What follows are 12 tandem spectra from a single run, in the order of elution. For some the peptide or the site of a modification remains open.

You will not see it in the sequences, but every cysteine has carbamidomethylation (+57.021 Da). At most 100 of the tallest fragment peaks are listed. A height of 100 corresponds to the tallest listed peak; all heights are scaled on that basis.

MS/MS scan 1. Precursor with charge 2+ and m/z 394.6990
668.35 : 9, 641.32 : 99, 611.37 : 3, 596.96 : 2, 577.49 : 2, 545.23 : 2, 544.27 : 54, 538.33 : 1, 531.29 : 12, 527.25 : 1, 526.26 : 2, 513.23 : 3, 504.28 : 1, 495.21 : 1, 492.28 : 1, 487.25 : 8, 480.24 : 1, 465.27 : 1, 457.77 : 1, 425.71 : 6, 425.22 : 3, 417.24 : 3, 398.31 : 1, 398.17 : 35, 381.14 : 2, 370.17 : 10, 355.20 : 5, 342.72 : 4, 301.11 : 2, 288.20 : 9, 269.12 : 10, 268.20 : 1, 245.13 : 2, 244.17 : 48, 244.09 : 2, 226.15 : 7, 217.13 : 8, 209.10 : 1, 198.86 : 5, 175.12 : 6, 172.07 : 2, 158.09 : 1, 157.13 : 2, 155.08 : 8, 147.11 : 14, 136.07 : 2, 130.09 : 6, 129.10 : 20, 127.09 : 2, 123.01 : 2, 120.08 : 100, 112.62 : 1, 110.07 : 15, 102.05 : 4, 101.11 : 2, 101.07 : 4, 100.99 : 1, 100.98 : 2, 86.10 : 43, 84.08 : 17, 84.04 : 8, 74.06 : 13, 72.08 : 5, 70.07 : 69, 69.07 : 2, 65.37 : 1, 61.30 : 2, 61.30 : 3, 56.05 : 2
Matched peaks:
* 147.11 = y1 +K
* 244.17 = y2 +P
* 487.25 = y4 +NE
* 544.27 = y5 +G
* 641.32 = y6 +P
* 245.13 = b2 +FP
* 545.23 = b5 +GNE
* 129.10 = y1-H2O
* 130.09 = y1-NH3
* 226.15 = y2-H2O
* 355.20 = y3-H2O
* 526.26 = y5-H2O
* 527.25 = y5-NH3
* 217.13 = a2
* 127.09 = internal PG-CO
* 155.08 = internal PG
* 172.07 = internal GN
* 244.09 = internal NE
* 269.12 = internal PGN
* 301.11 = internal GNE
* 398.17 = internal PGNE
* 70.07 = immonium P
* 84.04 = immonium E-H2O
* 84.08 = immonium K-NH3
* 101.11 = immonium K
* 102.05 = immonium E
* 120.08 = immonium F
Sequences that fit:
1. FPGNEPK (very high)
Theoretical neutral mass: 787.3865 Da | Share of listed intensity explained: 74% | Bonds covered: 5 of 6 | Protein: 2,3-bisphosphoglycerate-dependent phosphoglycerate mutase (Smp_096760, G4VJD5)

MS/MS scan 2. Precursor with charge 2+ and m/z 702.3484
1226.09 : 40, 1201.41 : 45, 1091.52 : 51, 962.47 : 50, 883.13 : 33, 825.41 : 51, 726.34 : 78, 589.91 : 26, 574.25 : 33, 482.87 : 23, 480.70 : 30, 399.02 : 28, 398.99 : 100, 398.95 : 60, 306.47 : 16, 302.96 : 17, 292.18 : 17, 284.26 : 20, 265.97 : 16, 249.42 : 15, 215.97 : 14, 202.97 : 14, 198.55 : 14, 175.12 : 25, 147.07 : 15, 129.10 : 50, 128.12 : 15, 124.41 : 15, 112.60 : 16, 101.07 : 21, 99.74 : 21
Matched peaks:
* 175.12 = y1 +R
* 726.34 = y6
* 825.41 = y7 +V
* 962.47 = y8 +H
* 1091.52 = y9 +E
* 101.07 = immonium Q
Sequences that fit:
1. IAQEHVEATSYR (high)
Theoretical neutral mass: 1402.6841 Da | Share of listed intensity explained: 29% | Bonds covered: 5 of 11 | Protein: Ubiquinone biosynthesis O-methyltransferase, mitochondrial (G4VGT4)

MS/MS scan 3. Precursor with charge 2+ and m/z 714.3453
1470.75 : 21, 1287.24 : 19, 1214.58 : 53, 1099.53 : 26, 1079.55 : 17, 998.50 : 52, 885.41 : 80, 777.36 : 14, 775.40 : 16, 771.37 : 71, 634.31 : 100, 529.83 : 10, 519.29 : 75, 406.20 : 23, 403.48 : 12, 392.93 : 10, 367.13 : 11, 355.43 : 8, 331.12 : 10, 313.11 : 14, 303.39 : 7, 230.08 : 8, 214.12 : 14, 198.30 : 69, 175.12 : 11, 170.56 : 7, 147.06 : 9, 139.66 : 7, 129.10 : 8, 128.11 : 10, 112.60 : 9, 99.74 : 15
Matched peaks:
* 175.12 = y1 +R
* 406.20 = y4 +SGS
* 519.29 = y5 +I
* 634.31 = y6 +D
* 771.37 = y7 +H
* 885.41 = y8 +N
* 998.50 = y9 +L
* 1099.53 = y10 +T
* 1214.58 = y11 +D
* 214.12 = b2 +VN
* 230.08 = internal ND
* 313.11 = internal NDT-H2O
* 331.12 = internal NDT
* 367.13 = internal NHD
Sequences that fit:
1. VNDTLNHDISGSR (very high)
Theoretical neutral mass: 1426.6801 Da | Share of listed intensity explained: 67% | Bonds covered: 9 of 12

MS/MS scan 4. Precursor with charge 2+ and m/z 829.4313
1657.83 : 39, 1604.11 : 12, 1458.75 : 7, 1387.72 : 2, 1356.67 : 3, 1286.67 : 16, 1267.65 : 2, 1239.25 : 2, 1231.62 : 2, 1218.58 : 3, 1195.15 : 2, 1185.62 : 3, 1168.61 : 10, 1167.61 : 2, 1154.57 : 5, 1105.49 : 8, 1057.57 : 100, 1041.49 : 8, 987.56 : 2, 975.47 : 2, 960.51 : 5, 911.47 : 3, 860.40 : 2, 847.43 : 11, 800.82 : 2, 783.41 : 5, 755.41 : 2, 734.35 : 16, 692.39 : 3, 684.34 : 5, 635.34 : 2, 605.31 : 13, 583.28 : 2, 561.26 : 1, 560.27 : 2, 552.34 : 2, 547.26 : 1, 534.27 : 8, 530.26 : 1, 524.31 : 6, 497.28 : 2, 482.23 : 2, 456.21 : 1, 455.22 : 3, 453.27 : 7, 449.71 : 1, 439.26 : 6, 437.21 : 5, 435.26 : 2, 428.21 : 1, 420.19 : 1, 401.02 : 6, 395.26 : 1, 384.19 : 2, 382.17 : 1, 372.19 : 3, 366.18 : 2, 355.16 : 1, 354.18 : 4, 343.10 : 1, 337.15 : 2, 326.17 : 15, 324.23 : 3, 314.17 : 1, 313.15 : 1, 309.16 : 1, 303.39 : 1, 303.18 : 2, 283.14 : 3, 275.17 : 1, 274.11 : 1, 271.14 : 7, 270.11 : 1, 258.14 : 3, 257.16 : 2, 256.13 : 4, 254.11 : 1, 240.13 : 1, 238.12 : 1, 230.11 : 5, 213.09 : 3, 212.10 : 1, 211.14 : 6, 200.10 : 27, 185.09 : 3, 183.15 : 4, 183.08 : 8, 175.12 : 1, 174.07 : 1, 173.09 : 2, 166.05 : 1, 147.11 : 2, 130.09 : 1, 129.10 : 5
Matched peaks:
* 147.11 = y1 +K
* 275.17 = y2 +Q
* 534.27 = y4 +CV
* 605.31 = y5 +A
* 734.35 = y6 +E
* 847.43 = y7 +I
* 960.51 = y8 +L
* 1057.57 = y9 +P
* 1185.62 = y10 +Q
* 1286.67 = y11 +T
* 1387.72 = y12 +T
* 1458.75 = y13 +A
* 200.10 = b2 +AQ
* 271.14 = b3 +A
* 372.19 = b4 +T
* 129.10 = y1-H2O
* 130.09 = y1-NH3
* 257.16 = y2-H2O
* 258.14 = y2-NH3
* 1167.61 = y10-H2O
* 1168.61 = y10-NH3
* 183.08 = b2-NH3
* 254.11 = b3-NH3
* 354.18 = b4-H2O
* 355.16 = b4-NH3
* 455.22 = b5-H2O
* 456.21 = b5-NH3
* 583.28 = b6-H2O
* 173.09 = internal AT
* 183.15 = internal PL-CO
* 211.14 = internal PL
* 212.10 = internal TQ-H2O
* 230.11 = internal TQ
* 314.17 = internal IEA
* 324.23 = internal PLI
* 428.21 = internal TTQP
* 453.27 = internal PLIE
* 524.31 = internal PLIEA
* 684.34 = internal PLIEAC
Sequences that fit:
1. AQATTQPLIEACVQK (very high)
Theoretical neutral mass: 1656.8505 Da | Share of listed intensity explained: 62% | Bonds covered: 12 of 14 | Protein: Transmembrane protein (A0A3Q0KUC1)

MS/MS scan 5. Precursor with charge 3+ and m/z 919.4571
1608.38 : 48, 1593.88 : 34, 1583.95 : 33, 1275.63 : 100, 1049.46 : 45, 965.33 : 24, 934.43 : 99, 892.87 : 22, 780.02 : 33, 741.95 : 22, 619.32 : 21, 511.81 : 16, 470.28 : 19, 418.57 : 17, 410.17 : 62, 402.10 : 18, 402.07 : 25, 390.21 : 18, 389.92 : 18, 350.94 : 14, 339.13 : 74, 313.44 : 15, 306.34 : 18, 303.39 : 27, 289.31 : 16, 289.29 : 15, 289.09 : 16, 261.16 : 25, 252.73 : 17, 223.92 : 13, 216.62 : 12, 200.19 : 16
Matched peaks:
* 390.21 = y3 +QSR
* 619.32 = y5 +TQ
* 934.43 = y8 +NNS
* 1049.46 = y9 +D
* 1275.63 = y11 +LL
Sequences that fit:
1. QGSTAASTLQRPPADLLDNNSTQQSR (low)

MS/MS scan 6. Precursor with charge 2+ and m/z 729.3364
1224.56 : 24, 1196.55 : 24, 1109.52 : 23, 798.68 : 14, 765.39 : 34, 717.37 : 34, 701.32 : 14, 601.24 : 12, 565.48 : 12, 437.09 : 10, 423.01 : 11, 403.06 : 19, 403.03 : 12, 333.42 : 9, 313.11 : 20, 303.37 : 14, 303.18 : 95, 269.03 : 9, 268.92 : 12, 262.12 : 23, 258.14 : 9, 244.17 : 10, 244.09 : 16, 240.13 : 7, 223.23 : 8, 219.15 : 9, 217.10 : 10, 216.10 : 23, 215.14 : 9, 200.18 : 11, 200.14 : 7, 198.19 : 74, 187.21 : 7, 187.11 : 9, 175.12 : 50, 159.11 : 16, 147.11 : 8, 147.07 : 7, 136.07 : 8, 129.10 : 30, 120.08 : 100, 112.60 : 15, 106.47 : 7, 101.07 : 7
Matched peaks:
* 175.12 = y1 +R
* 303.18 = y2 +Q
* 765.39 = y6
* 1109.52 = y9 +TNE
* 1196.55 = y10 +S
* 262.12 = b2 +FN
* 101.07 = immonium Q
* 120.08 = immonium F
Sequences that fit:
1. FNSTNESLFDQR (high)
Theoretical neutral mass: 1456.6583 Da | Share of listed intensity explained: 40% | Bonds covered: 5 of 11

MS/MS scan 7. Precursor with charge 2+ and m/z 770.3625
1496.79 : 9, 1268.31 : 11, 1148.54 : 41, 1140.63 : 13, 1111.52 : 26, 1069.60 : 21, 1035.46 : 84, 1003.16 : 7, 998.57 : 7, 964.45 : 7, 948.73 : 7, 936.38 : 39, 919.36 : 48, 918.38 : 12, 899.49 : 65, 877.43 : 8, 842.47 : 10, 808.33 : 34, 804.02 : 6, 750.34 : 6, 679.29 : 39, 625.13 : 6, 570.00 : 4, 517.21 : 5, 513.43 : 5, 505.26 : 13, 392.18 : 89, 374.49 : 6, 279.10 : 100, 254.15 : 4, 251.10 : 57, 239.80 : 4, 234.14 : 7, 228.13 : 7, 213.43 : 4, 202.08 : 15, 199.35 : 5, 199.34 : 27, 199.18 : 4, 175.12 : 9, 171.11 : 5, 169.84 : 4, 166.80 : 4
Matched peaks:
* 234.14 = y2 +SK
* 679.29 = y6
* 808.33 = y7 +E
* 936.38 = y8 +Q
* 1035.46 = y9 +V
* 1148.54 = y10 +L
* 279.10 = b2 +DY
* 392.18 = b3 +L
* 505.26 = b4 +L
* 918.38 = y8-H2O
* 919.36 = y8-NH3
* 251.10 = a2
* 202.08 = internal SN
* 228.13 = internal VQ
Sequences that fit:
1. DYLLVQESNDESK (very high)
Theoretical neutral mass: 1538.7100 Da | Share of listed intensity explained: 66% | Bonds covered: 7 of 12 | Protein: 14-3-3 protein, putative (G4LUI7)
Likely also present: ATVQAAVGPVALDTAR [z=2] - y1 175.12, y8 842.47, y9 899.49, y11 1069.60, y12 1140.63

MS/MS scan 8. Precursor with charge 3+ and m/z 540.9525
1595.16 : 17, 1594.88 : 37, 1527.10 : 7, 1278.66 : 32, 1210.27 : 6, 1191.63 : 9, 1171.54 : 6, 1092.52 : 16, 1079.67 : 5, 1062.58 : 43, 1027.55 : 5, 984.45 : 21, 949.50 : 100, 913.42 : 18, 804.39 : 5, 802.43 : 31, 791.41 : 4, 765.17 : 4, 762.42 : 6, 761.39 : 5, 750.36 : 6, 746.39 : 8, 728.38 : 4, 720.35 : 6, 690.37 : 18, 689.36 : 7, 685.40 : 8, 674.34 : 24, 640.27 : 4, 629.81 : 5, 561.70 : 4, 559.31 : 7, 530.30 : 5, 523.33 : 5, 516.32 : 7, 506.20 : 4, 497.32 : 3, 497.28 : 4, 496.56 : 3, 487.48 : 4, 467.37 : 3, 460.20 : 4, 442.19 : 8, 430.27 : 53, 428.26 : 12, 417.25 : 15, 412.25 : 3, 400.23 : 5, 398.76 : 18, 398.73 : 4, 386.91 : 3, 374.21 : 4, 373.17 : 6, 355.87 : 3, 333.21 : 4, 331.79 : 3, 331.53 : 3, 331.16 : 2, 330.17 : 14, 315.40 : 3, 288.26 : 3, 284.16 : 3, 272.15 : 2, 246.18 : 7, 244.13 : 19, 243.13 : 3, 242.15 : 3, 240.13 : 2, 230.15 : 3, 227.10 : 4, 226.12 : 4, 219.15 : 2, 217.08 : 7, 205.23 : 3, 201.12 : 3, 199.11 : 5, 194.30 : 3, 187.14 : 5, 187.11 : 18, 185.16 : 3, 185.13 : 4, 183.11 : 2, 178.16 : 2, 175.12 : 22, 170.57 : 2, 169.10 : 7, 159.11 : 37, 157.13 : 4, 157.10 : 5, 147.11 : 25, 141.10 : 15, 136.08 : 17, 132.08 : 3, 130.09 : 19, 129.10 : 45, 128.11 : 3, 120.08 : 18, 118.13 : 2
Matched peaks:
* 147.11 = y1 +K
* 246.18 = y2 +V
* 333.21 = y3 +S
* 430.27 = y4 +P
* 559.31 = y5 +E
* 674.34 = y6 +D
* 802.43 = y7 +K
* 949.50 = y8 +F
* 1062.58 = y9 +L
* 1191.63 = y10 +E
* 1278.66 = y11 +S
* 689.36 = y12++ +V
* 761.39 = y14++ +SG
* 187.11 = b2 +VS
* 244.13 = b3 +G
* 129.10 = y1-H2O
* 130.09 = y1-NH3
* 412.25 = y4-H2O
* 169.10 = b2-H2O
* 226.12 = b3-H2O
* 159.11 = a2
* 157.10 = internal GV
* 199.11 = internal EP-CO
* 217.08 = internal SE
* 227.10 = internal EP
* 243.13 = internal EL
* 284.16 = internal PSV
* 330.17 = internal SEL
* 331.16 = internal SGVS
* 373.17 = internal KDE
* 120.08 = immonium F
Sequences that fit:
1. VSGVSELFKDEPSVK (very high)
Theoretical neutral mass: 1619.8407 Da | Share of listed intensity explained: 55% | Bonds covered: 14 of 14 | Protein: FHA domain-containing protein (A0A5K4FEJ6)

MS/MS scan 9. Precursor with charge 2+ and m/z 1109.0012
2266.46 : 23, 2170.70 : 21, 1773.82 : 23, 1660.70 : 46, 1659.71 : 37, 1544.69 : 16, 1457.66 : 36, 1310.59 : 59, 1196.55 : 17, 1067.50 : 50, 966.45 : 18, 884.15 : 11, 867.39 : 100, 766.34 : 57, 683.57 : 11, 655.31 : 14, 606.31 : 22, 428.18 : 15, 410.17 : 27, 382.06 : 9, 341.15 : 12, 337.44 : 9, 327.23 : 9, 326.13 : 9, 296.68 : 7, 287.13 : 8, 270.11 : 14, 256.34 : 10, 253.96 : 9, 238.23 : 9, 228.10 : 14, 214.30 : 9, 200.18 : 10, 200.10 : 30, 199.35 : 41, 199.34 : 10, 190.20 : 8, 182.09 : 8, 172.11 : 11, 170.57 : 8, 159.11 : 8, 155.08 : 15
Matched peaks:
* 606.31 = y6
* 766.34 = y7 +C
* 867.39 = y8 +T
* 966.45 = y9 +V
* 1067.50 = y10 +T
* 1196.55 = y11 +E
* 1310.59 = y12 +N
* 1457.66 = y13 +F
* 1544.69 = y14 +S
* 1659.71 = y15 +D
* 200.10 = b2 +QA
* 287.13 = b3 +S
* 182.09 = b2-H2O
* 270.11 = b3-NH3
* 341.15 = b4-NH3
* 428.18 = b5-NH3
* 655.31 = b7-H2O
* 172.11 = a2
* 1660.70 = y15 13C
Sequences that fit:
1. QASASLDSFNETVTCGSESVK (very high)
Theoretical neutral mass: 2215.9903 Da | Share of listed intensity explained: 65% | Bonds covered: 12 of 20 | Protein: Mucin-5AC-like (G4VSD6)

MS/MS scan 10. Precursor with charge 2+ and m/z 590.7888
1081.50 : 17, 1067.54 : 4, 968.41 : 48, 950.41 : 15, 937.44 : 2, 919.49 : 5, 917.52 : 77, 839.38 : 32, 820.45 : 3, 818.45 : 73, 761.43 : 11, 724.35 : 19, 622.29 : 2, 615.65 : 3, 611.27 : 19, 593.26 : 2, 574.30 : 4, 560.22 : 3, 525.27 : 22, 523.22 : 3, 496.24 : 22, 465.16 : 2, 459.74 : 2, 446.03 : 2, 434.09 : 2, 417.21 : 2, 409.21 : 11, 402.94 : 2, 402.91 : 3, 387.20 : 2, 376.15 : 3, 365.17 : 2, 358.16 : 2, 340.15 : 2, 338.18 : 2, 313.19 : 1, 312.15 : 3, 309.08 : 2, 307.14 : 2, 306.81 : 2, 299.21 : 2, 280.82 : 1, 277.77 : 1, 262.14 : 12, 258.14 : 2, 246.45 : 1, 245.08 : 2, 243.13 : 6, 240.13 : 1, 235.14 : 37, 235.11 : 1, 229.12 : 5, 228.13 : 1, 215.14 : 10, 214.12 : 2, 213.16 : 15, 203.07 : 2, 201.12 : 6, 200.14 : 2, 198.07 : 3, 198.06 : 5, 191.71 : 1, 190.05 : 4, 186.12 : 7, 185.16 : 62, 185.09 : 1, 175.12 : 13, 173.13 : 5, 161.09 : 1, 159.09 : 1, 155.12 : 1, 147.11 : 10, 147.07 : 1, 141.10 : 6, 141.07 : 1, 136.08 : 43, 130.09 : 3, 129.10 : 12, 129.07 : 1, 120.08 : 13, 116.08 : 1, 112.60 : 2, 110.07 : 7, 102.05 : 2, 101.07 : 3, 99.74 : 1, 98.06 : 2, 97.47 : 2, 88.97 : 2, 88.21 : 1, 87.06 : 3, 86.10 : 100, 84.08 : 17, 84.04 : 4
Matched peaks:
* 147.11 = y1 +K
* 262.14 = y2 +D
* 409.21 = y3 +F
* 496.24 = y4 +S
* 611.27 = y5 +D
* 724.35 = y6 +I
* 839.38 = y7 +D
* 968.41 = y8 +E
* 1081.50 = y9 +L
* 213.16 = b2 +VL
* 129.10 = y1-H2O
* 130.09 = y1-NH3
* 593.26 = y5-H2O
* 950.41 = y8-H2O
* 185.16 = a2
* 201.12 = internal DI-CO
* 203.07 = internal DS
* 215.14 = internal LE-CO
* 229.12 = internal DI
* 235.11 = internal SF
* 243.13 = internal LE
* 245.08 = internal ED
* 340.15 = internal LED-H2O
* 358.16 = internal LED
* 465.16 = internal DSFD
* 84.04 = immonium E-H2O
* 84.08 = immonium K-NH3
* 86.10 = immonium L/I
* 102.05 = immonium E
* 120.08 = immonium F
Sequences that fit:
1. VLEDIDSFDK (very high)
Theoretical neutral mass: 1179.5659 Da | Share of listed intensity explained: 53% | Bonds covered: 9 of 9

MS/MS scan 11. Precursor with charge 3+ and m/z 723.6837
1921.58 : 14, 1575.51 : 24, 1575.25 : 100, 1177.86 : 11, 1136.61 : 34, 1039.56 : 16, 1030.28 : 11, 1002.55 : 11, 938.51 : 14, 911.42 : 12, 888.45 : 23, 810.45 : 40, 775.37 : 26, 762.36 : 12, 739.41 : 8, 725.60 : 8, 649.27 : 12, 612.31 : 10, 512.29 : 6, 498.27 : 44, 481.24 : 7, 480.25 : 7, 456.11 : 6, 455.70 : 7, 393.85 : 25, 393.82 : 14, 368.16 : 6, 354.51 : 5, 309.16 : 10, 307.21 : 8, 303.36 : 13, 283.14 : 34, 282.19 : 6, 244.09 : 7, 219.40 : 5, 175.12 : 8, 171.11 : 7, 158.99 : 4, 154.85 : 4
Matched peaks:
* 175.12 = y1 +R
* 498.27 = y4 +PPE
* 612.31 = y5 +N
* 775.37 = y6 +Y
* 888.45 = y7 +L
* 649.27 = b6
* 762.36 = b7 +I
* 480.25 = y4-H2O
* 481.24 = y4-NH3
* 309.16 = internal NPP
Sequences that fit:
1. CFGGNIIYDQLLYNPPER (high)
Theoretical neutral mass: 2168.0361 Da | Share of listed intensity explained: 26% | Bonds covered: 7 of 17

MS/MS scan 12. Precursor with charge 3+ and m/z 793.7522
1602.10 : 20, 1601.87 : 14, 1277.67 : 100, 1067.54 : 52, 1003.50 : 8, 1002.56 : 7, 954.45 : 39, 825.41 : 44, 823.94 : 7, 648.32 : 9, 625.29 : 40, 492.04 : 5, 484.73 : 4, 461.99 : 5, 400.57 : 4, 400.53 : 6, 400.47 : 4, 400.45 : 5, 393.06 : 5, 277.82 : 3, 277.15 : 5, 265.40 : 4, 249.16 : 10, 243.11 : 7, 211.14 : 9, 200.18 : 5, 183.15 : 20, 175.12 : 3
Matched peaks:
* 175.12 = y1 +R
* 625.29 = y5
* 825.41 = y7 +SL
* 954.45 = y8 +E
* 1067.54 = y9 +L
* 1277.67 = y11 +PI
* 277.15 = b2 +LY
* 648.32 = b5 +EEL
* 1003.50 = b8 +LNQ
* 249.16 = a2
* 183.15 = internal PI-CO
* 211.14 = internal PI
* 243.11 = internal NQ
Sequences that fit:
1. LYEELLNQVPILESLSAYER (high)
Theoretical neutral mass: 2378.2369 Da | Share of listed intensity explained: 78% | Bonds covered: 9 of 19 | Protein: cAMP-dependent protein kinase type II regulatory subunit (G4LV34)

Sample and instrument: The analysed material came from Schistosoma mansoni. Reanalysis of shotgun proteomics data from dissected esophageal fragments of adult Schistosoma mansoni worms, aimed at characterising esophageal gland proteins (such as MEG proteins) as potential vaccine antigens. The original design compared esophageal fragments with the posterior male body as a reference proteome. Conditions of this sample: material: esophageal fragment of adult worm; time: adult, 45 days after mouse infection. Protease for the digest: trypsin. The mass spectrometer used for acquisition was Q Exactive HF.